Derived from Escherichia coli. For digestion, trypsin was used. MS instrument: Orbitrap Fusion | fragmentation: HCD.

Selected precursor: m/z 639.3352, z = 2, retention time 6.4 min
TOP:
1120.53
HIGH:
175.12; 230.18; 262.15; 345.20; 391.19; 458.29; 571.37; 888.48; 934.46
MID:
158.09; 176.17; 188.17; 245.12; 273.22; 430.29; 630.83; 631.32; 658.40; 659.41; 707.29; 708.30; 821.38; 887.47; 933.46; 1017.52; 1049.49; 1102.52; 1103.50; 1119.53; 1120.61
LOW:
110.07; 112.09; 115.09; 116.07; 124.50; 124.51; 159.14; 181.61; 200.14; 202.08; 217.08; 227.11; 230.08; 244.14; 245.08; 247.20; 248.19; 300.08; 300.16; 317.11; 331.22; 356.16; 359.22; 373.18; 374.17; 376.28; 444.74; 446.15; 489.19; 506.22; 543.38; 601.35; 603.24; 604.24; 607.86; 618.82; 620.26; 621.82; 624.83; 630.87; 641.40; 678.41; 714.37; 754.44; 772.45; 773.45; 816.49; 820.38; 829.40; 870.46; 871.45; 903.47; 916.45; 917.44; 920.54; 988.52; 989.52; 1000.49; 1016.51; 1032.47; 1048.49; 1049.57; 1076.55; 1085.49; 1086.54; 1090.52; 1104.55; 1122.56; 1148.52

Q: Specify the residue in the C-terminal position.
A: Residue: arginine (R).

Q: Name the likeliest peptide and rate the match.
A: [TMT6plex]-DLISNDESR
Confidence: 0.99

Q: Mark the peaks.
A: 175.12 (y1), 262.15 (y2), 391.19 (y3), 506.22 (y4), 620.26 (y5), 707.29 (y6), 820.38 (y7), 933.46 (y8), 658.40 (b4), 772.45 (b5), 887.47 (b6), 1016.51 (b7), 158.09 (y1-NH3), 244.14 (y2-H2O), 245.12 (y2-NH3), 373.18 (y3-H2O), 374.17 (y3-NH3), 489.19 (y4-NH3), 603.24 (y5-NH3), 754.44 (b5-H2O), 988.52 (a7), 202.08 (internal-SN), 217.08 (internal-ES), 230.08 (internal-ND), 245.08 (internal-DE), 317.11 (internal-SND), 446.15 (internal-SNDE), 112.09 (imm. R-NH3)

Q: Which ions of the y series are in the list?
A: y1, y2, y3, y4, y5, y6, y7 and y8.

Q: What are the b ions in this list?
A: b4, b5, b6 and b7.